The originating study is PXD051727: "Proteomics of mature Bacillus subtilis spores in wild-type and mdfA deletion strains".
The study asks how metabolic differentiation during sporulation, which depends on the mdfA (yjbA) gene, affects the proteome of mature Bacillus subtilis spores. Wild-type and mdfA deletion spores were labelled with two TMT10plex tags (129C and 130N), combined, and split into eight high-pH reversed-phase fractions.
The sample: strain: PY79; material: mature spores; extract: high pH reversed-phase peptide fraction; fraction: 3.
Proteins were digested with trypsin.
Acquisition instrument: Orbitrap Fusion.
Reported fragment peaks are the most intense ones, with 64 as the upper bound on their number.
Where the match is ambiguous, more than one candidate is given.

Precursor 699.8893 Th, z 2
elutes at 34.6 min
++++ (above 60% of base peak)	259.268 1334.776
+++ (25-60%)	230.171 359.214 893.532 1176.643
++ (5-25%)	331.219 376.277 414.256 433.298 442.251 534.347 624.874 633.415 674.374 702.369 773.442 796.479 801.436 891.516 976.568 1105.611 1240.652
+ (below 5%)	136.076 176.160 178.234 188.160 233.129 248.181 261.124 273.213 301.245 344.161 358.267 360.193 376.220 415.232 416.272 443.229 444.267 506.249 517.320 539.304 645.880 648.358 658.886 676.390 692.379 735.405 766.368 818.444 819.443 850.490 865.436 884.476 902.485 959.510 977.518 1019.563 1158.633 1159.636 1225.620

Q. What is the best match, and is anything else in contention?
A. (+229.16)-EM(+15.99)PYVTGK(+229.16)
P(correct): 99%

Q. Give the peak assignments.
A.
ion	m/z
imm(Y)	136.076
whole tag	230.171
a1	331.219
y1-H2O	358.267
b1	359.214
internal PYV	360.193
y1	376.277
y2-NH3	416.272
y2	433.298
b2-CH4SO	442.251
b2	506.249
y3-NH3	517.320
y3	534.347
b3-CH4SO	539.304
y4	633.415
b4-CH4SO	702.369
b4	766.368
y5	796.479
b5-CH4SO	801.436
b5	865.436
y6	893.532
b6-CH4SO	902.485
b7-CH4SO	959.510
y7-CH4SO	976.568

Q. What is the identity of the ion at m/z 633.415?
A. The ion observed at m/z 633.415 is y4. It represents the last 4 residues (VTGK), charge 1+.

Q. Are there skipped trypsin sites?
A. None were missed.

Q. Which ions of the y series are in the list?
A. y1, y2, y3, y4, y5 and y6.